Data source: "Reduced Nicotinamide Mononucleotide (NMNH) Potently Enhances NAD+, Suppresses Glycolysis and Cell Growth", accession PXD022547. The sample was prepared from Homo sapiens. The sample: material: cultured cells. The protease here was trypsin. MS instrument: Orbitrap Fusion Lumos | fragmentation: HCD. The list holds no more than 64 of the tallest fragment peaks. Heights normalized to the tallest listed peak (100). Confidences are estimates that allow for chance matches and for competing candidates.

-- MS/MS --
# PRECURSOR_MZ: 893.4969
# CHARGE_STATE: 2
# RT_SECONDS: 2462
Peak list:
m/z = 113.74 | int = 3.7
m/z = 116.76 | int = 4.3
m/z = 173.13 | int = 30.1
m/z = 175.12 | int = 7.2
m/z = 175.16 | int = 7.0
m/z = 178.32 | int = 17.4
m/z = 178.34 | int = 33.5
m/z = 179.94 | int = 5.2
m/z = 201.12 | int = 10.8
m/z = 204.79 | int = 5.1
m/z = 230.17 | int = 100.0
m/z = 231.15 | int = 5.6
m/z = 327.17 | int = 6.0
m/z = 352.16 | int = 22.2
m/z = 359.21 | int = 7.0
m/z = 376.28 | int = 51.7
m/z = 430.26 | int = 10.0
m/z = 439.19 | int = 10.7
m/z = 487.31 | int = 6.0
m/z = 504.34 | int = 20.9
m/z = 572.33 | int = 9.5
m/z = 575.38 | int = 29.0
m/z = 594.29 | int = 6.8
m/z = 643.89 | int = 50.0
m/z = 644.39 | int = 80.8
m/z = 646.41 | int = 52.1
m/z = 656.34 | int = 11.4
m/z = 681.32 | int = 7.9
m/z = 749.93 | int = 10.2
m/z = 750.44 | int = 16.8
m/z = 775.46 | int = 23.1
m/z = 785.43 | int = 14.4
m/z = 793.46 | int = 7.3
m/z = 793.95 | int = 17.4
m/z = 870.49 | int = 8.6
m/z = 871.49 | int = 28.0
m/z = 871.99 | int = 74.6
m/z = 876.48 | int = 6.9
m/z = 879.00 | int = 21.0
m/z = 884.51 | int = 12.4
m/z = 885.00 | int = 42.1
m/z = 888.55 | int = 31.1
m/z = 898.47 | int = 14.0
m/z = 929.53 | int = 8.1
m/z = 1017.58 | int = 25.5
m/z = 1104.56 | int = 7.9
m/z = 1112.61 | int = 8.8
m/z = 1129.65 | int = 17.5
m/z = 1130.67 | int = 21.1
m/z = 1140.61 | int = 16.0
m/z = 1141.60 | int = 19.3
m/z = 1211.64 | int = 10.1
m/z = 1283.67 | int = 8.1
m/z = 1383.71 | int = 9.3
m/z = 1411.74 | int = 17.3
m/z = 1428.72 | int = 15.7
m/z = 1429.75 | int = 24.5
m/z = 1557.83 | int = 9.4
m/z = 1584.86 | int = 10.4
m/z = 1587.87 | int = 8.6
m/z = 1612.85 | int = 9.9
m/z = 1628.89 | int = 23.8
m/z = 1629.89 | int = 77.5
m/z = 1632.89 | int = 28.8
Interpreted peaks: 376.28: y1, 504.34: y2, 575.38: y3, 646.41: y4, 775.46: y5, 888.55: y6, 1017.58: y7, 1130.67: y8, 643.89: y9^2, 749.93: y11^2, 793.46: y12^2, 201.12: b2, 656.34: b6, 898.47: b8, 1140.61: b10, 1211.64: b11, 487.31: y2-NH3, 173.13: a2, 1112.61: a10, 884.51: prec-H2O^2, 885.00: prec-NH3^2, 230.17: cleaved tag, 750.44: y11^2 13C, 1141.60: b10 13C
Call: TVSPDRLELEAAQK(tmt)
Probability correct: 99%
Monoisotopic mass: 1784.9835 Da; Precursor error: -2.4 ppm; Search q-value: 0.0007; Protein match: Importin subunit beta-1 (KPNB1, Q14974); Species: Homo sapiens; Neutral mass: 1784.979 Da